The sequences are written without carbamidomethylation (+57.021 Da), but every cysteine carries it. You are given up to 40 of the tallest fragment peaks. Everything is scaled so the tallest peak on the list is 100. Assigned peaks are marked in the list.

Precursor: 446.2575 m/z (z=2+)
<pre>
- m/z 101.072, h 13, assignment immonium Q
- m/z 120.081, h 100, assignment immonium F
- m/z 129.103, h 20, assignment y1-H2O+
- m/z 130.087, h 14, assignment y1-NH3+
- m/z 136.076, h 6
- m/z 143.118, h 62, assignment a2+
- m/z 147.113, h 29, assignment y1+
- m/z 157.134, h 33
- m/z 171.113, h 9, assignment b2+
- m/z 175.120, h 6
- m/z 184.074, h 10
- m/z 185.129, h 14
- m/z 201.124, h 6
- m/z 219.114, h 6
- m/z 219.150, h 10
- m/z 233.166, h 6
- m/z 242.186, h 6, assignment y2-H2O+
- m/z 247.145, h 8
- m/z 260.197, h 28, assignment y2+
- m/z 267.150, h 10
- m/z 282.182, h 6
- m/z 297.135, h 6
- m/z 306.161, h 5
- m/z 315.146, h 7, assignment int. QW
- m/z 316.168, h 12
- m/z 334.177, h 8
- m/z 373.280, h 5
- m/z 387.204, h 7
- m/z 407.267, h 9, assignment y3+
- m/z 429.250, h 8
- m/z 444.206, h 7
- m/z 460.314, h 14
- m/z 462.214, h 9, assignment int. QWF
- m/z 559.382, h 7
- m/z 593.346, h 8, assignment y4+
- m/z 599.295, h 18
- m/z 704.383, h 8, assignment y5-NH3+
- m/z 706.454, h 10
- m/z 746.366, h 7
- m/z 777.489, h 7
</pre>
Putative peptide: GLQWFIK (secure)
Calculated mass: 890.5014 Da | Error: -1.1 ppm | Matched intensity: 57% | Neutral mass: 890.500 Da

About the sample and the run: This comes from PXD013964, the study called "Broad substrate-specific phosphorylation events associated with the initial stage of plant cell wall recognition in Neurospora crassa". Species: Neurospora crassa. Recorded for this sample: strain: FGSC 2489; genotype: wild type; medium: Vogel's salts, pre-grown on 2% sucrose; treatment: D-xylose; dose: 2 mM; time: 2 minute. Digestion: trypsin. Spectrometer: Q Exactive.